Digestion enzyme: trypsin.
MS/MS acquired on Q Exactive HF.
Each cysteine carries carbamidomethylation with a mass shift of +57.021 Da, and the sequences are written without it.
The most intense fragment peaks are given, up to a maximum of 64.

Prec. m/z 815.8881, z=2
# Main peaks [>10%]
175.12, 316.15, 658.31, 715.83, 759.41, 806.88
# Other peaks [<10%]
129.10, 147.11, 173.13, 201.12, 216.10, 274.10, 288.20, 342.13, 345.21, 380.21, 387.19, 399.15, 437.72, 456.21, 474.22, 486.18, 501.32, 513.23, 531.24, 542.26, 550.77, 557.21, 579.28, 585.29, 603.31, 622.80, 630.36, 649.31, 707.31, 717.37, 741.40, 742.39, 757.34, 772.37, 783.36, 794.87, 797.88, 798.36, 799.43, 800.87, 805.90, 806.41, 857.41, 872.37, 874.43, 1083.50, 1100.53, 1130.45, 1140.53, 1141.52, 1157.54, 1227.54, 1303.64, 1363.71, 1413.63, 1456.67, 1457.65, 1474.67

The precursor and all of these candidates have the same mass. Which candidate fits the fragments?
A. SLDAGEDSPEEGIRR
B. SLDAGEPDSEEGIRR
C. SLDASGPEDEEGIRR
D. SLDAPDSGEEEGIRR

Selected: C, SLDASGPEDEEGIRR. How many b and y ions match? 14 for A, 14 for B, 23 for C and 14 for D.

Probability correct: 99%
Assigned peaks:
658.31,y_12 2+
759.41,y_6
806.88,precursor-H2O 2+
175.12,y_1
715.83,y_13 2+
316.15,b_3
173.13,a_2
872.37,b_9
501.32,y_4
579.28,y_10 2+
1140.53,y_10-NH3
1456.67,b_14
1083.50,y_9-NH3
622.80,y_11 2+
630.36,y_5
201.12,b_2
1227.54,y_11-NH3
550.77,y_9 2+
741.40,y_6-H2O
216.10,internal ASG
649.31,y_12-H2O 2+
874.43,y_7
742.39,y_6-NH3
387.19,b_4
399.15,internal GPED
1413.63,y_13-NH3
1100.53,y_9
474.22,b_5
531.24,b_6
513.23,b_6-H2O
1130.45,b_11
437.72,y_7 2+
707.31,y_13-NH3 2+
456.21,b_5-H2O
274.10,internal DAS
1157.54,y_10
772.37,y_14 2+
542.26,y_9-NH3 2+
342.13,internal PED
757.34,b_8
857.41,y_7-NH3